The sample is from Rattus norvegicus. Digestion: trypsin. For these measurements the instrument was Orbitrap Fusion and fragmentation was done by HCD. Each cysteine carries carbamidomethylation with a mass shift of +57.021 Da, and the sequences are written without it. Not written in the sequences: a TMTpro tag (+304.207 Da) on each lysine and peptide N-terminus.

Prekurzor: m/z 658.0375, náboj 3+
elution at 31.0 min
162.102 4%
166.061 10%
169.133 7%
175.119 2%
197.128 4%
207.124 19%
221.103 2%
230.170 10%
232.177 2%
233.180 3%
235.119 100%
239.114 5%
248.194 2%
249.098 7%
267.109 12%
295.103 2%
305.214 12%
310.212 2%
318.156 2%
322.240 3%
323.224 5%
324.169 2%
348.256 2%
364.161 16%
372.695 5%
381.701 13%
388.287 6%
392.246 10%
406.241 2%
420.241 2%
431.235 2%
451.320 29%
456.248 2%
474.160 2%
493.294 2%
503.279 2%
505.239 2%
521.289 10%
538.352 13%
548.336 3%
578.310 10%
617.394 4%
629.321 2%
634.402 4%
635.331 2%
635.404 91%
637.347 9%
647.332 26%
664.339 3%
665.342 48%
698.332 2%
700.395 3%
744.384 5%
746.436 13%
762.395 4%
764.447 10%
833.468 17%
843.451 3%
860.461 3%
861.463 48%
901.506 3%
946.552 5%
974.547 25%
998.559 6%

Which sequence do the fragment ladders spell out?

The precursor sits at m/z 658.0375 with charge 3+, so the neutral mass is 1971.091 Da.

y series | from C-terminus | start H2O + H+ (19.018):
y1 451.320: +432.302 = K(+304.21)
y2 538.352: +87.032 = S
y3 635.404: +97.052 = P
y4 764.447: +129.043 = E
y5 901.506: +137.059 = H
y6 998.559: +97.053 = P
From: last y ion; to: whole peptide (MH+); difference: 973.54 = a gap that this step does not resolve

b series, read from the N-terminus, starting from a proton (1.007):
b1 392.246: +391.239 = S with the terminal +304.21
b2 521.289: +129.043 = E
b3 578.310: +57.021 = G
b4 665.342: +87.032 = S
b5 762.395: +97.053 = P
b6 861.463: +99.068 = V
b7 974.547: +113.084 = L/I

matched_peptide = SEGSPVLPHEPSK; calculated_mass = 1971.092 Da. The ladders do not distinguish L from I.

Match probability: 99%
Ions assigned: int. PH 235.119 | y3 635.404 | b4 665.342 | b6 861.463 | y1 451.320 | b4-H2O 647.332 | b7 974.547 | int. PH-CO 207.124 | a6 833.468 | int. PHE 364.161 | y4-H2O 746.436 | y2 538.352 | int. HE 267.109 | tag ion 305.214 | y4 764.447 | b3 578.310 | b2 521.289 | b1 392.246 | a4 637.347 | int. HE-H2O 249.098 | int. PV-CO 169.133 | y6 998.559 | int. HE-CO 239.114 | a7 946.552 | b5-H2O 744.384 | b5 762.395 | y3-H2O 617.394 | int. PV 197.128 | y5 901.506 | b6-H2O 843.451 | int. PVL 310.212 | b2-H2O 503.279 | a2 493.294